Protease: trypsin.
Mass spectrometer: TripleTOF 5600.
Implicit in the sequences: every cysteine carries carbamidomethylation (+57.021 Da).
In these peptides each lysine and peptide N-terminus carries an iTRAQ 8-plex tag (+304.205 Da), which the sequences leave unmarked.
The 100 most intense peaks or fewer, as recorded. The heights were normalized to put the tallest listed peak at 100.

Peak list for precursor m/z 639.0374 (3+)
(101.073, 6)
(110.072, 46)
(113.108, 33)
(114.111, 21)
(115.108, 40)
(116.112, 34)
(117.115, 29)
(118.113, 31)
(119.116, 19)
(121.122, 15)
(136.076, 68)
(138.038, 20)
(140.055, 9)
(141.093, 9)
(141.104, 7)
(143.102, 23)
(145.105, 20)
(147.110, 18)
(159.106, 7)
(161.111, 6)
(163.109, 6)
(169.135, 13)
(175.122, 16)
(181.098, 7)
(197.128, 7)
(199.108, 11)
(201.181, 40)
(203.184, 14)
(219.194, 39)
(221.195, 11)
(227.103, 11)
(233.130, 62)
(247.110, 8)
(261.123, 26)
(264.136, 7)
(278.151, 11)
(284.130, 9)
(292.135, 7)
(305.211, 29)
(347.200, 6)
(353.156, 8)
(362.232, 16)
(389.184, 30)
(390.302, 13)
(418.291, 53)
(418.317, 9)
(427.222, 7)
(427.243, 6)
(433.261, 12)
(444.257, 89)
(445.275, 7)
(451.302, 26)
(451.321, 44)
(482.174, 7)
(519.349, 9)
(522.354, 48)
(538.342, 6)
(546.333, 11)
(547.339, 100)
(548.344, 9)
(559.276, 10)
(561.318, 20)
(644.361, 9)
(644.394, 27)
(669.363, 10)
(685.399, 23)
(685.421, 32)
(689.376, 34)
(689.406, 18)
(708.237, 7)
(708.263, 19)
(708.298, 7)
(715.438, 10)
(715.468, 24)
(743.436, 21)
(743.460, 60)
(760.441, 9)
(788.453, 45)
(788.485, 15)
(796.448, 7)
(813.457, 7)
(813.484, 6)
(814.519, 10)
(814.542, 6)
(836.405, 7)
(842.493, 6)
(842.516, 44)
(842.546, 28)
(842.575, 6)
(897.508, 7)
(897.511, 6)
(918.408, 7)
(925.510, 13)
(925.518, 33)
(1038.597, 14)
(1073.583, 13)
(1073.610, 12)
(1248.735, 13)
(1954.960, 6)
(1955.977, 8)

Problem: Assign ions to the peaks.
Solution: 451.321: y1, 522.354: y2, 685.421: y3, 813.484: y4, 1073.583: y6, 418.291: b1, 547.339: b2, 644.394: b3, 743.460: b4, 842.516: b5, 796.448: y4-NH3, 390.302: a1, 519.349: a2, 715.468: a4, 389.184: int. PYQ, 136.076: Y immonium, 305.211: whole tag, 113.108: reporter, 114.111: reporter, 115.108: reporter, 116.112: reporter, 117.115: reporter, 118.113: reporter, 119.116: reporter, 121.122: reporter, 548.344: b2 M+1

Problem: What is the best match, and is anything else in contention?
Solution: IEPVVPYQYAK, almost certain

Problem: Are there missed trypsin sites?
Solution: The peptide contains none.

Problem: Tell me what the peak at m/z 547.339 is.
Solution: m/z 547.339 is assigned as b2, that is, the first 2 residues (IE), charge 1+.

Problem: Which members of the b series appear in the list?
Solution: b1, b2, b3, b4 and b5.

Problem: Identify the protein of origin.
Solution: Allene oxide synthase (Ahy_A10g046823, A0A445B0S3), residues 348 to 358; it is shared, with other genes numbering 1.